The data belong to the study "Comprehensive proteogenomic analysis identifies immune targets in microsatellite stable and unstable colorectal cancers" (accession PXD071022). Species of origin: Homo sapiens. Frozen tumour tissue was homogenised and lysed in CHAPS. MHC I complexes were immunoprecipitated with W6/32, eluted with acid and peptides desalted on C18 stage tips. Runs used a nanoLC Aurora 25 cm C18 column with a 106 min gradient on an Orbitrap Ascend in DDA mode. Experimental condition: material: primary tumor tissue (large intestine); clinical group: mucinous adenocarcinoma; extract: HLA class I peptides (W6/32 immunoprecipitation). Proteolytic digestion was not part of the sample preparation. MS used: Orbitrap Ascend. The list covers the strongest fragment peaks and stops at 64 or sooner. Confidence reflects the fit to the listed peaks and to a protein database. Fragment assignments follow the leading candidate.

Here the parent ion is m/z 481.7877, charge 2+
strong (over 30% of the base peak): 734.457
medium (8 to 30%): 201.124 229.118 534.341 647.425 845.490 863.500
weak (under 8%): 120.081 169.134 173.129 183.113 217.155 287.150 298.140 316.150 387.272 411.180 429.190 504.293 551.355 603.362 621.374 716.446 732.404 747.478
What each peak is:
- 387.27: y3 +RVI
- 534.34: y4 +F
- 647.43: y5 +L
- 734.46: y6 +S
- 863.50: y7 +E
- 229.12: b2 +VE
- 316.15: b3 +S
- 732.40: b6 +LFR
- 716.45: y6-18
- 845.49: y7-18
- 298.14: b3-18
- 201.12: a2
- 504.29: internal SLFR
- 120.08: imm(F)
Candidates, best first:
  VESLFRVI, 0.98
Mods: none; Formula: C45H75N11O12; Calculated mass: 961.5597 Da; Error: +1.2 ppm; Explained intensity: 91%; Organism: Homo sapiens